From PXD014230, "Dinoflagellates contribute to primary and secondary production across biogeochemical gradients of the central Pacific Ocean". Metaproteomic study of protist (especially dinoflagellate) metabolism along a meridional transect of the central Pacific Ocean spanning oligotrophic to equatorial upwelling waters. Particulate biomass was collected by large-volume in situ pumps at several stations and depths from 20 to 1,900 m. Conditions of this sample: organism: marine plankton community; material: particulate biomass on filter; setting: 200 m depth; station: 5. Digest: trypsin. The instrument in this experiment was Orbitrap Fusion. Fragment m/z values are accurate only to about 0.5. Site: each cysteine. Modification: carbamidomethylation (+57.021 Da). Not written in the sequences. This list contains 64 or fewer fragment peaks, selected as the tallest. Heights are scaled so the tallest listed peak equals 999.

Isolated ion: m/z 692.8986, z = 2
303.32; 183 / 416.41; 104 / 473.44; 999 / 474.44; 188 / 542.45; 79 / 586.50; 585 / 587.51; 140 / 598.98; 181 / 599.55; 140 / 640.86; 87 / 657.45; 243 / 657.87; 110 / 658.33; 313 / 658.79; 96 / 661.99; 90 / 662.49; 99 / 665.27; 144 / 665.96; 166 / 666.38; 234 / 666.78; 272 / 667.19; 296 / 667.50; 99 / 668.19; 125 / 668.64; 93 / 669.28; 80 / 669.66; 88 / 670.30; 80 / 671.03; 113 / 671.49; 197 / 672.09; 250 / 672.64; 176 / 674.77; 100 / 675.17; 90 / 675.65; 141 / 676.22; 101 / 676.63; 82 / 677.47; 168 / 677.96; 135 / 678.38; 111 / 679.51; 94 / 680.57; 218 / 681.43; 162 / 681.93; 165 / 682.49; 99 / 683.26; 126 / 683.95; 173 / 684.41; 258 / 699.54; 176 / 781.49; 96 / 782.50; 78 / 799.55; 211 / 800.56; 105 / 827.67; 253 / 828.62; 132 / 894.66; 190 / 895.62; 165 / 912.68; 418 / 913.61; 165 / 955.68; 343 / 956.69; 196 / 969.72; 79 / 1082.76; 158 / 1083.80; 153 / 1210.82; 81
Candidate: TSLQQQLLGLQR (prob. 0.98)
Modifications: none
Elemental formula: C59H105N19O19
Calculated monoisotopic mass: 1383.7834 Da
Mass error: -0.6 ppm
Intensity explained: 46%
Order not shown by the fragments: T1-S2
Annotation:
303.32	y2 +QR
416.41	y3 +L
473.44	y4 +G
586.50	y5 +L
699.54	y6 +L
827.67	y7 +Q
955.68	y8 +Q
542.45	y9^2 +Q
598.98	y10^2 +L
799.55	b7
912.68	b8 +L
969.72	b9 +G
1082.76	b10 +L
1210.82	b11 +Q
781.49	b7-18
894.66	b8-18
683.95	parent-18^2
474.44	y4 iso1
587.51	y5 iso1
800.56	b7 iso1
828.62	y7 iso1
913.61	b8 iso1
956.69	y8 iso1